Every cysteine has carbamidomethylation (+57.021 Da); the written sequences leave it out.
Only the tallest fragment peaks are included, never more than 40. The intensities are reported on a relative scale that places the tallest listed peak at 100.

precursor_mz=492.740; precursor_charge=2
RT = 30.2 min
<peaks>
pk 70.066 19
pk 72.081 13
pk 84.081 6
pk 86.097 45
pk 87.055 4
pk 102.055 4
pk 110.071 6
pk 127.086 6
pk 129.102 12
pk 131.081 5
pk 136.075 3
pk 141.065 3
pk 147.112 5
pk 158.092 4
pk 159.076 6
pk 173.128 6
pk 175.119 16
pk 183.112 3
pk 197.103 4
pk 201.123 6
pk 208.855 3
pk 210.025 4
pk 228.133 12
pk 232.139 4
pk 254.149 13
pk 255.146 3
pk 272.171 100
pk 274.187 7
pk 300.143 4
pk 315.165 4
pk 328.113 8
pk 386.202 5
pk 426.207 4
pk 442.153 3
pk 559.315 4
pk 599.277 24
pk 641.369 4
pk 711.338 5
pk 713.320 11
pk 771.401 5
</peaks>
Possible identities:
  ASLNPDDPR (prob. 99%)
Formula: C40H65N13O16 | Theoretical neutral mass: 983.4672 Da | Matched intensity: 73% | Bonds covered: 4 of 8 | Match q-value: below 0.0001 | From protein: GntR family transcriptional regulator (RAM_45035, A0A9R0UDZ6) | Protein's organism: Amycolatopsis mediterranei | Observed mass: 983.465 Da | Residues whose order the peaks leave open: A1-S2, L3-N4, P5-D7
Ions assigned: 70.066 -> immonium P | 86.097 -> immonium L/I | 87.055 -> immonium N | 131.081 -> a2 | 141.065 -> b2-H2O | 158.092 -> y1-NH3 | 159.076 -> b2 | 173.128 -> internal SL-CO | 175.119 -> y1 | 183.112 -> internal SL-H2O | 201.123 -> internal SL | 228.133 -> internal LN | 254.149 -> b3-H2O | 255.146 -> y2-NH3 | 272.171 -> y2 | 300.143 -> y5^2 | 315.165 -> internal SLN | 328.113 -> internal PDD | 386.202 -> b4 | 442.153 -> internal NPDD | 599.277 -> y5

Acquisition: Source organism: Amycolatopsis mediterranei S699. Recorded for this sample: material: cells. Digestion enzyme: trypsin. MS instrument: Q Exactive.